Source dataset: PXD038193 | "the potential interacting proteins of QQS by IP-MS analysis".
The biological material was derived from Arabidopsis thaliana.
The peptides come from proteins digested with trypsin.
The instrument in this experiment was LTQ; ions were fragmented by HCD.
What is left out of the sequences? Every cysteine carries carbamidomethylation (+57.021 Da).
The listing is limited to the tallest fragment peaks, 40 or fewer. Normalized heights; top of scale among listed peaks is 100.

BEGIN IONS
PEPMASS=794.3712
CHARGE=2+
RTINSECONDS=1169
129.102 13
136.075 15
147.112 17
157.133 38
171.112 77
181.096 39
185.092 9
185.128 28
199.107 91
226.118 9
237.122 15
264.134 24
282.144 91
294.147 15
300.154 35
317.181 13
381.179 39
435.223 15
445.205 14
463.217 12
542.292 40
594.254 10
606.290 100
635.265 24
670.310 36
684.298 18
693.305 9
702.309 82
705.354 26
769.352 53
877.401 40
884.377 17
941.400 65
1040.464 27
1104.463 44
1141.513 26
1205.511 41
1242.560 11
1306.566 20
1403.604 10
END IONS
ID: LAPTTYGDYPQSM(ox)K, almost certain
Calculated mass: 1586.7287 Da
Precursor mass error: -0.5 ppm
Intensity explained: 93%
Cleavages seen: 11 of 13
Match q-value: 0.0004
Specificity: one end was not made by the enzyme
Residues the ladder does not order: L1-A2, P10-Q11
Matched peaks: 129.10 -> y1-H2O; 136.08 -> Imm-Y; 147.11 -> y1; 157.13 -> a2; 171.11 -> internal-PT-CO; 181.10 -> internal-PT-H2O; 185.13 -> b2; 199.11 -> internal-PT; 226.12 -> internal-PQ; 282.14 -> internal-PTT-H2O; 294.15 -> y2; 300.15 -> internal-PTT; 317.18 -> y3-CH4SO; 381.18 -> y3; 463.22 -> internal-PTTY; 542.29 -> y5-CH4SO; 594.25 -> y10-H2O²⁺; 606.29 -> y5; 635.27 -> internal-PTTYGD; 670.31 -> y12-CH4SO²⁺; 693.31 -> y12-H2O²⁺; 702.31 -> y12²⁺; 705.35 -> y6-CH4SO; 769.35 -> y6; 877.40 -> y8-CH4SO; 884.38 -> y7; 941.40 -> y8; 1040.46 -> y9-CH4SO; 1104.46 -> y9; 1141.51 -> y10-CH4SO; 1205.51 -> y10; 1242.56 -> y11-CH4SO; 1306.57 -> y11; 1403.60 -> y12